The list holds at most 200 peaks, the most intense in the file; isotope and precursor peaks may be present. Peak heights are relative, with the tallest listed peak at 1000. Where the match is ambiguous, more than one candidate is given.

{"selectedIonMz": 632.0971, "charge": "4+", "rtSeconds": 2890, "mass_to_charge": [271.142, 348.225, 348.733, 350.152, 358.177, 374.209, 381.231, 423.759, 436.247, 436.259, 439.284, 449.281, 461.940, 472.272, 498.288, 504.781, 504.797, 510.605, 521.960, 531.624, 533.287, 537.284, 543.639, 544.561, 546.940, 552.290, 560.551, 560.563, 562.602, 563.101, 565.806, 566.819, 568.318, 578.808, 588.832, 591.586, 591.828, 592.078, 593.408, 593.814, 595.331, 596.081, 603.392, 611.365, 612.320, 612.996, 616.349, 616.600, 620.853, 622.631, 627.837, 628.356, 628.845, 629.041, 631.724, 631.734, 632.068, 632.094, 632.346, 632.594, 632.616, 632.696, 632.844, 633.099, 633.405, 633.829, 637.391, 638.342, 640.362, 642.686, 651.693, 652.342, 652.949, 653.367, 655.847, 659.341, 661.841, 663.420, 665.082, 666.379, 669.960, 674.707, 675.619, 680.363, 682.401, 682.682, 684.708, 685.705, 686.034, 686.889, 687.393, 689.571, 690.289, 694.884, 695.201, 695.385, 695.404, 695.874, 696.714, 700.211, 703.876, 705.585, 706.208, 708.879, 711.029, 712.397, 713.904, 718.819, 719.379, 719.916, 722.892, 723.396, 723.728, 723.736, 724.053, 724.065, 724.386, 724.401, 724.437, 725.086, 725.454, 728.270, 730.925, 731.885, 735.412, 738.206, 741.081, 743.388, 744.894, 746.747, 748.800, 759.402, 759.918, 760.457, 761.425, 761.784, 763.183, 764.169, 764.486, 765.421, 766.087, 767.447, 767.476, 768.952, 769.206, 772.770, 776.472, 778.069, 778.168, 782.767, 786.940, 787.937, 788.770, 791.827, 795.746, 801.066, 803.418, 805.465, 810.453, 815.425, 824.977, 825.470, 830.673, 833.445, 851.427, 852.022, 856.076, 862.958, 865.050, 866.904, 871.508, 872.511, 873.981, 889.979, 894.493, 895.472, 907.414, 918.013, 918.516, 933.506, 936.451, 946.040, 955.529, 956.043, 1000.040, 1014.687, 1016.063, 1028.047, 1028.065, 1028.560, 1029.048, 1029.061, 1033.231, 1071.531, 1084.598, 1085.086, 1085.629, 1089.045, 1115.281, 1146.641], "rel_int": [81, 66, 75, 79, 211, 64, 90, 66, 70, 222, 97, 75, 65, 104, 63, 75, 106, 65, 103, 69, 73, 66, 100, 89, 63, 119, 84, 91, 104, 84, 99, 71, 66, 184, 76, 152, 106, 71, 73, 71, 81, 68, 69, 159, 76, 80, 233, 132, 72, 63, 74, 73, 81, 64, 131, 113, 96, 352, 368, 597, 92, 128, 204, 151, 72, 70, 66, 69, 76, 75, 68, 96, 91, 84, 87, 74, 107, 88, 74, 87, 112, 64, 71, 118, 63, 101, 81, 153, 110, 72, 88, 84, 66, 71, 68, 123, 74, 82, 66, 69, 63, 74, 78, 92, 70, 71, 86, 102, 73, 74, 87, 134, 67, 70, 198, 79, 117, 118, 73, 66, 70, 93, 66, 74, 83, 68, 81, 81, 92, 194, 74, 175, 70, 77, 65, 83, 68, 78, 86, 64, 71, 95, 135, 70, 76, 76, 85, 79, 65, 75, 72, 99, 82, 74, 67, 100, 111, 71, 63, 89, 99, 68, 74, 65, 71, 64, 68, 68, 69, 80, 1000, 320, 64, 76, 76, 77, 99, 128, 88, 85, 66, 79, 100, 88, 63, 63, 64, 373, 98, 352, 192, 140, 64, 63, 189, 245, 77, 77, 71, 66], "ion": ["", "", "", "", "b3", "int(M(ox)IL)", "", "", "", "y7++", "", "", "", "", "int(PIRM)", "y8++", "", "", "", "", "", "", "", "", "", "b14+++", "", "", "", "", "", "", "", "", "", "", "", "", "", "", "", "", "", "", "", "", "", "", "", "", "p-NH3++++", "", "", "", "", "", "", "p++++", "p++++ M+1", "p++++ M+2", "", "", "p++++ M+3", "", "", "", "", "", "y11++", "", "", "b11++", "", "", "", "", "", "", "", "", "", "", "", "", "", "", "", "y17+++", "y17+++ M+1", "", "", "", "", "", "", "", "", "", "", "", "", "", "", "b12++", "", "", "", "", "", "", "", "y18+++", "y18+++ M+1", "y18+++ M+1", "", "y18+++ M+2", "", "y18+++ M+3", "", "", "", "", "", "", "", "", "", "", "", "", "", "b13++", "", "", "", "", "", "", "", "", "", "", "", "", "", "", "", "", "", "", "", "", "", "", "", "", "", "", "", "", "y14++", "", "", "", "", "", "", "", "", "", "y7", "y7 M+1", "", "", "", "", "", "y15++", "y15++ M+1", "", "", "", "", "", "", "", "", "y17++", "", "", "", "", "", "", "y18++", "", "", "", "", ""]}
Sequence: PM(ox)ILGYWNVRGLTHPIRMLLE - very likely, 90%
Mods: oxidation on M2
Formula: C116H185N31O28S2
Matched intensity: 28%
Bond coverage: 9 of 20
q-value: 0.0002
Protein: Glutathione S-transferase Mu 1 (Gstm1, P10649)
Species: Mus musculus
Order not fixed by the main ion series: P1-I3, G5-Y6, N8-R10, P15-E21

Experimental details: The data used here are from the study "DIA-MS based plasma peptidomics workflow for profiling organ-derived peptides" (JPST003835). Taxonomy: Mus musculus. Recorded for this sample: material: liver; extract: endogenous peptide extract. No protease was added before measurement. The experiment used timsTOF HT as its mass spectrometer.